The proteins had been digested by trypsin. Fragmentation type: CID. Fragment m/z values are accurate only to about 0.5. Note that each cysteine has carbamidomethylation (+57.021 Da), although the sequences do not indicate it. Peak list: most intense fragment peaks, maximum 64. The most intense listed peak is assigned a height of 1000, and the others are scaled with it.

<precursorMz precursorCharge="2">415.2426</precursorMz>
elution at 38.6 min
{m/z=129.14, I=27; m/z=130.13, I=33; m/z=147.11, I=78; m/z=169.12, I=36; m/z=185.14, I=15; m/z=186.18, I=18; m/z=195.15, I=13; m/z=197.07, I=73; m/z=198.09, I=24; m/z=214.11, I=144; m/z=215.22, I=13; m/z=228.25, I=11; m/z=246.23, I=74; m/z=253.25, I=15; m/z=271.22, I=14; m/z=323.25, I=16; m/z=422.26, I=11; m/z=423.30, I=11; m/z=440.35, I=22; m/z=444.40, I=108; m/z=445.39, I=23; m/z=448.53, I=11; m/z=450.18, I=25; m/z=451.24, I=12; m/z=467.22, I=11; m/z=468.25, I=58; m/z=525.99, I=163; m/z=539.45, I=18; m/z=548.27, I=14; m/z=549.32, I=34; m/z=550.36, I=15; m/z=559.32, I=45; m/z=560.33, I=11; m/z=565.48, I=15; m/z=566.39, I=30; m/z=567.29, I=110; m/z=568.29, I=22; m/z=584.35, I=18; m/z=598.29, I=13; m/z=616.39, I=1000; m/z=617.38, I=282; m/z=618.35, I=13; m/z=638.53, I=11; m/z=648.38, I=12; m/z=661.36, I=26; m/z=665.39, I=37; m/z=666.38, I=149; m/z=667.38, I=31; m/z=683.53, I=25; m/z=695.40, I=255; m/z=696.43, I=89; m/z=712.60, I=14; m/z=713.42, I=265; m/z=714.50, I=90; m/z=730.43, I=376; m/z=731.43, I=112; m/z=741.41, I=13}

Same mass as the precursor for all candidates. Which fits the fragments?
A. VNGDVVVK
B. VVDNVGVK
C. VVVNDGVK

Answer A: VNGDVVVK. Matches (b and y ions) = 10 for A, 5 for B and 5 for C.

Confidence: 99%
Labelled peaks: 147.11 [y1], 246.23 [y2], 444.40 [y4], 559.32 [y5], 616.39 [y6], 730.43 [y7], 214.11 [b2], 683.53 [b7], 129.14 [y1-H2O], 130.13 [y1-NH3], 713.42 [y7-NH3], 197.07 [b2-NH3], 468.25 [b5-NH3], 566.39 [b6-H2O], 567.29 [b6-NH3], 665.39 [b7-H2O], 666.38 [b7-NH3], 445.39 [y4 M+1], 560.33 [y5 M+1], 568.29 [b6-NH3 M+1], 617.38 [y6 M+1], 667.38 [b7-NH3 M+1], 714.50 [y7-NH3 M+1], 731.43 [y7 M+1]